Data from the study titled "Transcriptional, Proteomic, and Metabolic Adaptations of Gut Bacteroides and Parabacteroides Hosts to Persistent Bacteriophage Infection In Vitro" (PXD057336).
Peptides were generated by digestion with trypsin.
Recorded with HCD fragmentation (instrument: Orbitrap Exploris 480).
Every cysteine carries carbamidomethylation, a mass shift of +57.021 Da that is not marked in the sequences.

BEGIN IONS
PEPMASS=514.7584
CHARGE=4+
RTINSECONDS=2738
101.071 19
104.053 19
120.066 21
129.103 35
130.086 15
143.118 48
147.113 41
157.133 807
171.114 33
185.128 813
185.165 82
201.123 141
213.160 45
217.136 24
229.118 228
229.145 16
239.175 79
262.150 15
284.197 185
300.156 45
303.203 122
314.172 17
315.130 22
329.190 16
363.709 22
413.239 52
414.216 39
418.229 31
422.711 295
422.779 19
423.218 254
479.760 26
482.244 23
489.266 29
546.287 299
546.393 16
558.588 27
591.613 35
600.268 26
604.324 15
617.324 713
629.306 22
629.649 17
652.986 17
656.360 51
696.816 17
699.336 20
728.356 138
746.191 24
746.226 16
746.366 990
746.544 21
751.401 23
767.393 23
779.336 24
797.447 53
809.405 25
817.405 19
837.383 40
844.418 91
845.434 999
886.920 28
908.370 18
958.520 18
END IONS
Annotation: y2 262.150, y6 779.336, y7 908.370, y11 2+ 696.816, y14 2+ 837.383, y14 3+ 558.588, y15 2+ 886.920, y15 3+ 591.613, y16 3+ 629.306, y17 3+ 652.986, b2 171.114, b3 284.197, a2 143.118
Putative IDs:
1. VALVGSHLENKECEVESR, good
Molecular formula: C85H142N26O31S | Theoretical neutral mass: 2055.0055 Da | Precursor error: -0.5 ppm | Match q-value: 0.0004 | Observed mass: 2055.004 Da | Stretches of unproven order: G5-H7, L8-K11, C13-E16, S17-R18
Probable co-eluting peptide: ALVEAGADGVK [z=2] - y1 147.113, b2 185.128, y3 303.203, b4 413.239, y4 418.229, y5 489.266, y6 546.287, y7 617.324, y8 746.366, y9 845.434, y10 958.520